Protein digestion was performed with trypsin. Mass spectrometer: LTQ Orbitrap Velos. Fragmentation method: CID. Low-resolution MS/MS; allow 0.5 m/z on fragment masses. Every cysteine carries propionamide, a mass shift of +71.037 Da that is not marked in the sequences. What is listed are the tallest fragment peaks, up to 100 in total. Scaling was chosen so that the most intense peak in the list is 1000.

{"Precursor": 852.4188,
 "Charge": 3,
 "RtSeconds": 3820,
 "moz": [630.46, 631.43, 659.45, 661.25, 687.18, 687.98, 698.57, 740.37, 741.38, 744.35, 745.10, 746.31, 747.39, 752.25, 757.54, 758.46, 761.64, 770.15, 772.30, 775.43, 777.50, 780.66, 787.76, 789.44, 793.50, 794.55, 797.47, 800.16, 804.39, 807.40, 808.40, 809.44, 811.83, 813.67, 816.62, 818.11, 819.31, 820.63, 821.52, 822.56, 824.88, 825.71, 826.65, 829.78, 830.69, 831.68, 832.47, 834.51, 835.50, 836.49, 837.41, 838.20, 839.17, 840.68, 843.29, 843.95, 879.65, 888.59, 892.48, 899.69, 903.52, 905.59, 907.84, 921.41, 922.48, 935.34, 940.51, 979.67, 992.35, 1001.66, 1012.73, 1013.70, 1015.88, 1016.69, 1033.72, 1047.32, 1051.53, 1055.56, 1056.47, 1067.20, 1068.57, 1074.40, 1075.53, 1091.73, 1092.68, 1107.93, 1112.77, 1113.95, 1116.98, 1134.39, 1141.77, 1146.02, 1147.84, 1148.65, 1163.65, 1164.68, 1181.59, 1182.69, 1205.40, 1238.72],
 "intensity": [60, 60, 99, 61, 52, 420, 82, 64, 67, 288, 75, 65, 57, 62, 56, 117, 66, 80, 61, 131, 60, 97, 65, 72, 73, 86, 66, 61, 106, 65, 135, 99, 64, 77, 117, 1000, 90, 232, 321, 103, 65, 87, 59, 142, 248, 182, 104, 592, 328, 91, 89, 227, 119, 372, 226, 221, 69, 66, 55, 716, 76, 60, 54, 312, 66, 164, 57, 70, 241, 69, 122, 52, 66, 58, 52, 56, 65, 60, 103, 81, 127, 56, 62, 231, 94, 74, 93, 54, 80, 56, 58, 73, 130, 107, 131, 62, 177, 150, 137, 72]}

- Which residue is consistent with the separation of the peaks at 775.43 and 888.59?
  The gap comes to 113.16. The residue that fits is leucine or isoleucine (L/I), residue mass 113.08.

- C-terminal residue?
  Lysine [K].

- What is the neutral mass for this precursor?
  Multiplying (m/z − 1.00728) by 3 gives a neutral mass of 2554.235 Da.

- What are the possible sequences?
  SEDLQNAYFIGGPQM(ox)ISTNVINK, probability 0.99

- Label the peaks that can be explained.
  659.45 = y12++, 687.98 = y13++, 740.37 = b7-H2O, 744.35 = y14++, 758.46 = y7-NH3 or b7, 775.43 = y7, 818.11 = y15++, 834.51 = b15++, 888.59 = y8, 899.69 = y16++, 921.41 = b8, 922.48 = b8 M+1, 935.34 = y17++, 992.35 = y18++, 1068.57 = b9, 1091.73 = b20++, 1112.77 = y20++, 1163.65 = y10, 1164.68 = y10 M+1, 1181.59 = b10, 1182.69 = b10 M+1

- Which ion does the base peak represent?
  m/z 818.11, ion y15++, the last 15 residues (FIGGPQMISTNVINK), charge 2+.